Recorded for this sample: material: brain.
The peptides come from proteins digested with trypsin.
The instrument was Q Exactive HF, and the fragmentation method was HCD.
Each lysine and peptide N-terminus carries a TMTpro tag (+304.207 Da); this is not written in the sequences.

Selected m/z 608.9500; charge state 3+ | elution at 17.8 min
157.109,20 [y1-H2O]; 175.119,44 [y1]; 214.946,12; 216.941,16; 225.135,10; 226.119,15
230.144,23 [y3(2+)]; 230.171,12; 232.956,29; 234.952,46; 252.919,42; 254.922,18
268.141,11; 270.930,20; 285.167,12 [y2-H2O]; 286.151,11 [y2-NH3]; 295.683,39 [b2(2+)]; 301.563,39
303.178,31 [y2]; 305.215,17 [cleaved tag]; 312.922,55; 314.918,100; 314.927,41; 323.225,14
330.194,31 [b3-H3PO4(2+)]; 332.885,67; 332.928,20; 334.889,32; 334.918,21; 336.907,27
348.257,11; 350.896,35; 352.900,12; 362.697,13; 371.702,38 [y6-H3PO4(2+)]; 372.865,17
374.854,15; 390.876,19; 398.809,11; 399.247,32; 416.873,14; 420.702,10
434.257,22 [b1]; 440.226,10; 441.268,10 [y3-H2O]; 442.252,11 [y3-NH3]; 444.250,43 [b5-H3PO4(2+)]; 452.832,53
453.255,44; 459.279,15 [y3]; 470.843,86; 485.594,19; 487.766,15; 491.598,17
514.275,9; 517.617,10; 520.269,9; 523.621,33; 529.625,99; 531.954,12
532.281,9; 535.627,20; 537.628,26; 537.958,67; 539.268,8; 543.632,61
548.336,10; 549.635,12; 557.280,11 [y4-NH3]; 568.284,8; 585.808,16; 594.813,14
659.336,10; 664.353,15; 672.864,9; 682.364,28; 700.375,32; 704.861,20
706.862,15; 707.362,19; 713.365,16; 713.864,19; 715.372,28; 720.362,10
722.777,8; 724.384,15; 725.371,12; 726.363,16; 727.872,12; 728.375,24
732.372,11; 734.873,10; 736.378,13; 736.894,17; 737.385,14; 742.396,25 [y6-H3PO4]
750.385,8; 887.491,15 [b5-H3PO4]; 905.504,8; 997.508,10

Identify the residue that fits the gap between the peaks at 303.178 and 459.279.
With a residue mass of 156.101, arginine (R) matches the gap of 156.101.

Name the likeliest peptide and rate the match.
ERS[+79.9663]LDS[+79.9663]VDRQR
Confidence: confident

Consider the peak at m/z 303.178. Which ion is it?
The m/z 303.178 peak is y2, meaning the last 2 residues (QR), charge 1+.